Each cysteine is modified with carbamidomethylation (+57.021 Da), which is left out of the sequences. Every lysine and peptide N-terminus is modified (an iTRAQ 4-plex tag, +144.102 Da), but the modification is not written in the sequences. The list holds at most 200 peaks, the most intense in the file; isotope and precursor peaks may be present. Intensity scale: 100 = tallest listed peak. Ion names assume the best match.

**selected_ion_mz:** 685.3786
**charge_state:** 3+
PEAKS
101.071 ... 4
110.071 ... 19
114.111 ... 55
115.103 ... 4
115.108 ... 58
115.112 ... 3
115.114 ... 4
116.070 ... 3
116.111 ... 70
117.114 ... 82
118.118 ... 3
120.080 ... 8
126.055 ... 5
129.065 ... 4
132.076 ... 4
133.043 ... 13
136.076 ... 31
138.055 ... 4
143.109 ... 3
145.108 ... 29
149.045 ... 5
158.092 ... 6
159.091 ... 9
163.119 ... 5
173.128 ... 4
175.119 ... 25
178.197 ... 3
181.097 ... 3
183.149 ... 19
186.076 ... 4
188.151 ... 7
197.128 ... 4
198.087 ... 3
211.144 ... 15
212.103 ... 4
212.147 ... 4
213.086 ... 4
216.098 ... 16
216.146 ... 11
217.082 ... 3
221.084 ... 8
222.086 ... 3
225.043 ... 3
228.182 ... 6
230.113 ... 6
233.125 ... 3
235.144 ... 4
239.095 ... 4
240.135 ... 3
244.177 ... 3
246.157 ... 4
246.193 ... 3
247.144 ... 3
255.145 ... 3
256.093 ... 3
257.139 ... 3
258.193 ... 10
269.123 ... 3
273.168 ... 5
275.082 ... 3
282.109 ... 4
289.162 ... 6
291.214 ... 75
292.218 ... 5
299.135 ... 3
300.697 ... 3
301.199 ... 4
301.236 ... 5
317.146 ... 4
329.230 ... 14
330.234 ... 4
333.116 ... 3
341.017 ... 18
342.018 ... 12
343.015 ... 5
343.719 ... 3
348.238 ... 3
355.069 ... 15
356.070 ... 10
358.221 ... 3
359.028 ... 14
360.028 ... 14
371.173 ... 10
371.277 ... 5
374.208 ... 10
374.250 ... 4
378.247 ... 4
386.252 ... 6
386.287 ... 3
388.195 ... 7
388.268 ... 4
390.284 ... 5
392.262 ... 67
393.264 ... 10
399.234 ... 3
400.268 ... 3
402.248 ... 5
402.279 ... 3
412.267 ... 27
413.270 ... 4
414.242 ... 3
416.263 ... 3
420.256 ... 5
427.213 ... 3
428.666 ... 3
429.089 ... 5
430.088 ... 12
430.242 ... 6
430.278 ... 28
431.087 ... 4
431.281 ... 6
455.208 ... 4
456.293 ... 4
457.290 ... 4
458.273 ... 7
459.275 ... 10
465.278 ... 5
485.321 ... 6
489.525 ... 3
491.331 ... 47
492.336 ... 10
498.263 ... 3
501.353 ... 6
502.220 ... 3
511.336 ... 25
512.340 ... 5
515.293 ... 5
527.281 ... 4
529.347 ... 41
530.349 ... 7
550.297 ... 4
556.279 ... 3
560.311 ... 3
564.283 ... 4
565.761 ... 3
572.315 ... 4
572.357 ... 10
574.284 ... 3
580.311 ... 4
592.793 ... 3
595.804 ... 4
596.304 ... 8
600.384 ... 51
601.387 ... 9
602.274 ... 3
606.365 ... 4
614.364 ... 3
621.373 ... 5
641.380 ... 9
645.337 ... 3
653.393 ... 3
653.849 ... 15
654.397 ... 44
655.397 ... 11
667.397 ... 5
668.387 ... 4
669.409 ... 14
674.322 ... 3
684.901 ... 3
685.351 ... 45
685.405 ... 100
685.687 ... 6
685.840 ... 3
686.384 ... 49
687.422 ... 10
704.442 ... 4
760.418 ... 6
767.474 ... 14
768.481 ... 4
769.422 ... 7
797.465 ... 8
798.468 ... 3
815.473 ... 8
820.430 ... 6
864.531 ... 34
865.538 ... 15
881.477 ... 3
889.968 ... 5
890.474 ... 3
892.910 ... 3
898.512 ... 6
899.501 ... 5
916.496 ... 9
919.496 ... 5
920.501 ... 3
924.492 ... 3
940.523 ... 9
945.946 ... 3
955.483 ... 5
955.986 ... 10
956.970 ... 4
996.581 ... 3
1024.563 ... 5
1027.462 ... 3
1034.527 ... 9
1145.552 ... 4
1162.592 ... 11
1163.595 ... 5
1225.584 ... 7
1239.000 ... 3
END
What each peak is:
mz,ion
101.071,immonium Q
114.111,reporter
115.103,reporter
115.108,reporter
115.112,reporter
115.114,reporter
116.111,reporter
117.114,reporter
118.118,reporter isotope
133.043,immonium C(cam)
136.076,immonium Y
145.108,intact tag
183.149,internal PL-CO
188.151,a1
198.087,internal SQ-H2O
211.144,internal PL
212.103,internal QT-H2O
212.147,internal PL isotope
216.098,internal SQ
216.146,b1
230.113,internal QT
275.082,internal NC
291.214,y1
292.218,y1 isotope
299.135,internal SQT-H2O
301.236,a2
317.146,internal SQT
329.230,b2
330.234,b2 isotope
371.173,internal CPL
374.208,internal PLY
374.250,y2-H2O
392.262,y2
393.264,y2 isotope
402.279,a3
412.267,b3-H2O
413.270,b3-H2O isotope
430.278,b3
431.281,b3 isotope
491.331,y3
492.336,y3 isotope
501.353,a4
511.336,b4-H2O
512.340,b4-H2O isotope
529.347,b4
530.349,b4 isotope
600.384,b5
601.387,b5 isotope
654.397,y4
655.397,y4 isotope
669.409,b6-H2O
687.422,b6
767.474,y5
768.481,y5 isotope
797.465,b7-H2O
798.468,b7-H2O isotope
815.473,b7
864.531,y6
865.538,y6 isotope
898.512,b8-H2O
899.501,b8-NH3
1024.563,y7
Best hit: AITVASQTNCPLYVTK (99%)
Formula: C85[13C]6H152N22[15N]2O27S; Calculated mass: 2053.1121 Da; Error: +0.9 ppm; Explained intensity: 55%; Bond coverage: 14 of 15; Protein match: Dihydropyrimidinase-related protein 3 (Dpysl3, Q62188); Position in protein: 239-254; Organism: Mus musculus; Observed mass: 2053.114 Da; Order not shown by the fragments: T8-N9

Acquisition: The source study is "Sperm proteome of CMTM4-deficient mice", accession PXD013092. The sample originates from Mus musculus. The sample: material: sperm; itraq mix: Cmtm4 knockout and wild type. Proteins were cut into peptides with trypsin. The peptides were measured on Q Exactive.